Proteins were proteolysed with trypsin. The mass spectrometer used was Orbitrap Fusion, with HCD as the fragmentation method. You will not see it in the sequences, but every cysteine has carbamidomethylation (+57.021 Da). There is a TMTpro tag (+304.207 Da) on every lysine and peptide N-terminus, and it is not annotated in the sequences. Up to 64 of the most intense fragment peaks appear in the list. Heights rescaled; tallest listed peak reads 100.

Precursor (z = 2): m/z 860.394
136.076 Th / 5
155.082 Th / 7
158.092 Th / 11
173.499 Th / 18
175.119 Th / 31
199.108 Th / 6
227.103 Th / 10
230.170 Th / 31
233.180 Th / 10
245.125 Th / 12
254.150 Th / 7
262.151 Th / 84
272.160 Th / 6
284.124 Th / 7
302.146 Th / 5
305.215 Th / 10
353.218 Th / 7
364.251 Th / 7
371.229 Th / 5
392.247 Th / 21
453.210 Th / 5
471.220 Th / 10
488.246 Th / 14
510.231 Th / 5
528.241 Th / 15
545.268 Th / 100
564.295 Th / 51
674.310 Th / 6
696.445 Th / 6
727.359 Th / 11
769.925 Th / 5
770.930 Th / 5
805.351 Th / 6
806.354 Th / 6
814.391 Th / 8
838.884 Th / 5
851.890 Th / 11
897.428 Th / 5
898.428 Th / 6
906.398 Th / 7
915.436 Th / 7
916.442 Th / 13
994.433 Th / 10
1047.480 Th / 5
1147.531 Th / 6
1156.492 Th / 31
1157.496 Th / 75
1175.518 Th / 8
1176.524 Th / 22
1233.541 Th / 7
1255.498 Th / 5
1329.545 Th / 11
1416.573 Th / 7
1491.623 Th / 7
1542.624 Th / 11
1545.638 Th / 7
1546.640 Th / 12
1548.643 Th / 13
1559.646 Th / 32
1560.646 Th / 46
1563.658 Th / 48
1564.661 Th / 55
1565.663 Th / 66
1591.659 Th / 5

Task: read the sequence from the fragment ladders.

The precursor has m/z 860.394 and charge 2+, which gives a neutral mass of 1718.773 Da.

y series, C-terminal residue first, counted from water plus a proton (19.018):
y1 175.119: +156.101 = R
y2 262.151: +87.032 = S
y4 488.246: +226.095 = tentatively E + P, order unknown
y5 545.268: +57.022 = G
y6 674.310: +129.042 = E
y7 805.351: +131.041 = M
y8 906.398: +101.047 = T
y10 1156.492: +250.094 = tentatively S + Y, order unknown
Last y -> MH+ (whole peptide): 563.29 = tentatively C(+57.02) + V, or M + Q, after taking off the terminal +304.21, order unknown

With a proton (1.007) as the starting point, the b ladder from the N-terminus reads:
b1 392.247: +391.240 = S with the terminal +304.21
b3 564.295: +172.048 = tentatively D + G, order unknown
b4 727.359: +163.064 = Y
b5 814.391: +87.032 = S
b6 915.436: +101.045 = T
b8 1175.518: +260.082 = tentatively E + M, order unknown

So far the sequence reads S(172.048 Da)YSTMEG(226.095 Da)SR, with masses in place of the unread parts.

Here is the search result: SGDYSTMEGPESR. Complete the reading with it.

172.048 Da is GD, whose residues add up to 172.048.
226.095 Da is PE, whose residues add up to 226.095.
Its calculated mass is 1718.774 Da, and the precursor gives 1718.773.

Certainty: very high
Assignments: y1 (175.119) | y2 (262.151) | y4 (488.246) | y5 (545.268) | y6 (674.310) | y7 (805.351) | y8 (906.398) | y10 (1156.492) | b1 (392.247) | b3 (564.295) | b4 (727.359) | b5 (814.391) | b6 (915.436) | b8 (1175.518) | y1-NH3 (158.092) | y2-NH3 (245.125) | y4-NH3 (471.220) | y5-NH3 (528.241) | b6-H2O (897.428) | a1 (364.251) | a8 (1147.531) | int GP (155.082) | int PE-CO (199.108) | int PE (227.103) | int EGP (284.124) | Y immonium (136.076) | intact tag (305.215)